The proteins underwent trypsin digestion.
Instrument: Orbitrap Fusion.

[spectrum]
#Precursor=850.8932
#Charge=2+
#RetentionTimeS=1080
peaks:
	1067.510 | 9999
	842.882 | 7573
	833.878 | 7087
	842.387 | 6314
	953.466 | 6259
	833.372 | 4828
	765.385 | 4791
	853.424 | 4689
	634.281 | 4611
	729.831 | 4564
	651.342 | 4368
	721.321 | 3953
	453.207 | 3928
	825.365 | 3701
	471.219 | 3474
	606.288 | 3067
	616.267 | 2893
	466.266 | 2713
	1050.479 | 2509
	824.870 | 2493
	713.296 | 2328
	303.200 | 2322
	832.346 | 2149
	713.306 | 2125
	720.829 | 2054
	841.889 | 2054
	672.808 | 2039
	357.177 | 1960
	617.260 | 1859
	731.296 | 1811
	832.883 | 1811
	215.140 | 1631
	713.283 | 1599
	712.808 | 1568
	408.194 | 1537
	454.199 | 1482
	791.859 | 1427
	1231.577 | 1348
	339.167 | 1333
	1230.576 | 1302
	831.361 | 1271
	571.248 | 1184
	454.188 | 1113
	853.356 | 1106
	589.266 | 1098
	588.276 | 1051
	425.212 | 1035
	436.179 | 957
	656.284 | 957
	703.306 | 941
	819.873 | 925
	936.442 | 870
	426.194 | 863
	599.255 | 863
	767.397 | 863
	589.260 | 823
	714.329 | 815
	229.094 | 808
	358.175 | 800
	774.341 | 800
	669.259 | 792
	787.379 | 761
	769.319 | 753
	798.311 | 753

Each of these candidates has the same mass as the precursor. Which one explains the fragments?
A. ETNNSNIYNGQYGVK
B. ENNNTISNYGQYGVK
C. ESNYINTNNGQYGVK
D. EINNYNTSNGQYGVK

The answer is D.

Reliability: confident
Peak assignments:
303.200 y3
466.266 y4
651.342 y6
765.385 y7
953.466 y9
1067.510 y10
1230.576 y11
672.808 y12^2+
729.831 y13^2+
357.177 b3
471.219 b4
634.281 b5
936.442 y9-17
1050.479 y10-17
720.829 y13-18^2+
721.321 y13-17^2+
339.167 b3-18
453.207 b4-18
454.188 b4-17
616.267 b5-18
617.260 b5-17
731.296 b6-17
831.361 b7-18
832.346 b7-17
215.140 a2
606.288 a5
841.889 prec-18^2+
842.387 prec-17^2+
229.094 NN internal
842.882 prec-17^2+ isotope
1231.577 y11 isotope